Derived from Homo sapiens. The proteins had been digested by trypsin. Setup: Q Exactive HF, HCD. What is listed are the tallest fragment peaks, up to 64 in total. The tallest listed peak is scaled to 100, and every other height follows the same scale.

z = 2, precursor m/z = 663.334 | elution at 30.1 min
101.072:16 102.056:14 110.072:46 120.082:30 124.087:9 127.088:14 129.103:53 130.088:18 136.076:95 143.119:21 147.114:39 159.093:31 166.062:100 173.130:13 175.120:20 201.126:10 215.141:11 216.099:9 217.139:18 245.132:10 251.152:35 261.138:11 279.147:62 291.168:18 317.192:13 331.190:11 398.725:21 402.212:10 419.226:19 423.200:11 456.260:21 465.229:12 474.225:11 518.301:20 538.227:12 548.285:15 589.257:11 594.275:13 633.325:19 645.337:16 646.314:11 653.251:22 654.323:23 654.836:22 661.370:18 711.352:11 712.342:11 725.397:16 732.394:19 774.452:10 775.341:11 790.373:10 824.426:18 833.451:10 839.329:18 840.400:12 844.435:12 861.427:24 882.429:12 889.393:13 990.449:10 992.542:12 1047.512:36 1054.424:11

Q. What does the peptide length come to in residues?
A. A total of 11 residues.

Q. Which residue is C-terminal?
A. The residue is lysine (K).

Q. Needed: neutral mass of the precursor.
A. 1324.653 Da. Working: subtract the proton mass 1.00728 from the m/z, then multiply by 2.

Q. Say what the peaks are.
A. y1 +K = 147.114, y3 +GS = 291.168, y4 +Q = 419.226, y5 +V = 518.301, y6 +D = 633.325, y7 +V = 732.394, y8 +E = 861.427, y9 +W = 1047.512, b1 +(+27.99)-H = 166.062, b2 +L = 279.147, b3 +W = 465.229, b4 +E = 594.275, y1-18 = 129.103, y1-17 = 130.088, b2-18 = 261.138, a2 = 251.152, precursor-18^2 = 654.323, Q immonium = 101.072, E immonium = 102.056, H immonium = 110.072, W immonium = 159.093

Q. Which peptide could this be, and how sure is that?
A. {"(+27.99)-HLWEVDVQGSK": 0.90}

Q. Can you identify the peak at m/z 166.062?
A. m/z 166.062 is assigned as b1, that is, the first residue (H), charge 1+.

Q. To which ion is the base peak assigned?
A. m/z 166.062 is identified as b1, representing the first residue (H), charge 1+.

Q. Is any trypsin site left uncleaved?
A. No missed sites.

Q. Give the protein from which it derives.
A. Argininosuccinate lyase (ASL, P04424), residues 33 to 43.